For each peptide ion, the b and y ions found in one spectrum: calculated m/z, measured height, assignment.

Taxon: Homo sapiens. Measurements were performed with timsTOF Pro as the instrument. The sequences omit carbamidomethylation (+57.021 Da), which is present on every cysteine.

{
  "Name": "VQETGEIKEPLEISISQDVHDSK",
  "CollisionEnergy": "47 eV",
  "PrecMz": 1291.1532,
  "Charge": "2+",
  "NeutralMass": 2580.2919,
  "peakList": [[1696.839,41,"y15"],[1115.533,53,"y10"],[1028.501,100,"y9"],[1014.510,64,"b9"],[757.373,93,"b7"],[486.231,75,"y4"]]
}

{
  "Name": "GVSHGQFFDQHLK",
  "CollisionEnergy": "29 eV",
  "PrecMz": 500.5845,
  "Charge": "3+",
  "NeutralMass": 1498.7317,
  "peakList": [[1103.490,29,"b10"],[1062.537,22,"y8"],[934.478,19,"y7"],[787.410,30,"y6"],[713.337,31,"b7"],[672.328,54,"y11++"],[640.341,70,"y5"],[628.812,33,"y10++"],[566.268,51,"b6"],[525.314,52,"y4"],[438.210,35,"b5"],[397.256,53,"y3"],[381.188,32,"b4"],[263.161,100,"y4++"],[260.197,42,"y2"]]
}

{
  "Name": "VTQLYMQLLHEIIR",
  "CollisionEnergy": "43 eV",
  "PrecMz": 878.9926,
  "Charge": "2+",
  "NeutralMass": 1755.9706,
  "peakList": [[1315.719,32,"y10"],[1152.656,76,"y9"],[1090.597,54,"b9"],[977.512,33,"b8"],[893.557,88,"y7"],[780.473,9,"y6"],[736.370,96,"b6"],[667.389,52,"y5"],[605.329,86,"b5"],[530.330,67,"y4"],[401.287,92,"y3"],[329.182,100,"b3"]]
}

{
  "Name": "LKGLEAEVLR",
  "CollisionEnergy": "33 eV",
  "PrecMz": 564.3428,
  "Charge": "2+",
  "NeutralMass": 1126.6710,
  "peakList": [[1014.594,40,"y9"],[886.499,100,"y8"],[829.478,15,"y7"],[716.394,52,"y6"],[587.351,32,"y5"],[541.334,10,"b5"],[516.314,43,"y4"]]
}

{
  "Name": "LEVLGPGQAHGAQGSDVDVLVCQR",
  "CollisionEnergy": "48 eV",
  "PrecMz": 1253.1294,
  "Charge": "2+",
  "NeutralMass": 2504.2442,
  "peakList": [[1503.722,79,"y14"],[1247.605,13,"y11"],[1002.537,15,"b10"],[774.429,78,"y6"],[675.361,100,"y5"]]
}

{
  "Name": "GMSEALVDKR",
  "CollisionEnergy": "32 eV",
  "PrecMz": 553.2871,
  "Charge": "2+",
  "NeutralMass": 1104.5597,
  "peakList": [[917.505,100,"y8"],[830.473,49,"y7"],[701.430,83,"y6"],[630.393,94,"y5"],[517.309,61,"y4"],[476.181,44,"b5"],[418.241,29,"y3"],[405.144,47,"b4"],[303.214,43,"y2"],[276.101,58,"b3"]]
}

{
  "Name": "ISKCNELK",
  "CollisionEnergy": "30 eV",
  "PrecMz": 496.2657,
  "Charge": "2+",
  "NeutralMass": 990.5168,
  "peakList": [[878.440,18,"y7"],[791.408,100,"y6"],[732.334,34,"b6"],[663.313,62,"y5"],[603.292,53,"b5"]]
}

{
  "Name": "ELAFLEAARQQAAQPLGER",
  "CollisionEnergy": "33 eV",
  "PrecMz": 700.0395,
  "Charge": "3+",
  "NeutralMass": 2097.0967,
  "peakList": [[1097.570,36,"y10"],[969.511,96,"y9"],[897.979,68,"b17++"],[845.440,68,"b8"],[841.453,63,"y8"],[774.403,38,"b7"],[770.416,45,"y7"],[703.366,78,"b6"],[700.370,78,"b13++"],[699.378,71,"y6"],[574.324,68,"b5"],[571.320,100,"y5"]]
}

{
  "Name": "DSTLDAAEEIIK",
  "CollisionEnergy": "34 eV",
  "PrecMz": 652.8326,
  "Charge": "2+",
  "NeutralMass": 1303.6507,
  "peakList": [[1102.599,52,"y10"],[1001.551,100,"y9"],[888.467,60,"y8"],[803.342,49,"b8"],[773.440,87,"y7"],[702.403,53,"y6"],[532.225,59,"b5"],[502.324,50,"y4"],[373.281,61,"y3"],[304.114,96,"b3"]]
}

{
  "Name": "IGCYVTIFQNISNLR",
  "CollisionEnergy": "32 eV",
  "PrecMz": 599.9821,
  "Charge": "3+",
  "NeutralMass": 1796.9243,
  "peakList": [[991.532,77,"y8"],[844.464,81,"y7"],[807.407,100,"b7"],[716.405,56,"y6"],[602.362,97,"y5"]]
}

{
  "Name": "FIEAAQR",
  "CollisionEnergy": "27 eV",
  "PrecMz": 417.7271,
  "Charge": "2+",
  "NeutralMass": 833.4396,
  "peakList": [[687.378,28,"y6"],[660.335,19,"b6"],[574.294,100,"y5"],[445.252,29,"y4"],[390.202,26,"b3"],[374.215,17,"y3"],[261.160,44,"b2"]]
}

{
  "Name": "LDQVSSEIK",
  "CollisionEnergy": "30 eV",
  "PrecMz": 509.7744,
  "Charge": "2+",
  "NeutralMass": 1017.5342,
  "peakList": [[905.457,49,"y8"],[872.436,9,"b8"],[790.430,55,"y7"],[759.352,6,"b7"],[662.372,100,"y6"],[630.309,6,"b6"],[563.304,49,"y5"],[543.277,12,"b5"],[476.271,27,"y4"],[456.245,17,"b4"],[389.239,11,"y3"],[357.177,39,"b3"],[260.197,19,"y2"],[229.118,12,"b2"]]
}